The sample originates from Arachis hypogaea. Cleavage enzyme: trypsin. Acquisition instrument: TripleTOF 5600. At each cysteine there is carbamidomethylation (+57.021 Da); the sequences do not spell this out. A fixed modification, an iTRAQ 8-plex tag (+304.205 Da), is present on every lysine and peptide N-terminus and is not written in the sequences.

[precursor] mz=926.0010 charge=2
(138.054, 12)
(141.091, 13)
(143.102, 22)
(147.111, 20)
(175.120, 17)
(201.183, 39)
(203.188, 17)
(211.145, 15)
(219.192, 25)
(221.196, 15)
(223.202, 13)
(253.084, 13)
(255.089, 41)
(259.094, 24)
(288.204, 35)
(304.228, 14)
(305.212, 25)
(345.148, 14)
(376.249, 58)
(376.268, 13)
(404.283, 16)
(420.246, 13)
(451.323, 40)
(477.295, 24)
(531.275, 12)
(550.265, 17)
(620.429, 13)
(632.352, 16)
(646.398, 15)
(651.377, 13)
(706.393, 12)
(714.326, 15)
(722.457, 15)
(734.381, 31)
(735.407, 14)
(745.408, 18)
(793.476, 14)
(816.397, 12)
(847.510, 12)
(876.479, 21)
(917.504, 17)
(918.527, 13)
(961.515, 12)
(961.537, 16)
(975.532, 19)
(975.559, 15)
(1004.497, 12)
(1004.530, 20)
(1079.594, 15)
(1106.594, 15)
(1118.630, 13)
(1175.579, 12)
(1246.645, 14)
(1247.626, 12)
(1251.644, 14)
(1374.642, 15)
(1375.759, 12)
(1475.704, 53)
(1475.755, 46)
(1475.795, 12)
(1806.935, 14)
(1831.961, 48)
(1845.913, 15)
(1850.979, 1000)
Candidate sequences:
1) ATQEIQMLTNELR (prob. 0.90)
PTMs: only the fixed ones
Molecular formula: C71[13C]7H135N22[15N]O26S
Calculated monoisotopic mass: 1849.9875 Da
Precursor error: -0.0 ppm
Cleavages seen: 8 of 12
Observed mass: 1849.987 Da
What each peak is:
175.120,y(1)
288.204,y(2)
305.212,cleaved tag
376.249,b(1)
477.295,b(2)
745.408,y(6)
917.504,precursor-NH3(2+)
975.532,b(6)
1004.530,y(8)
1106.594,b(7)
1246.645,y(10)
1475.755,y(12)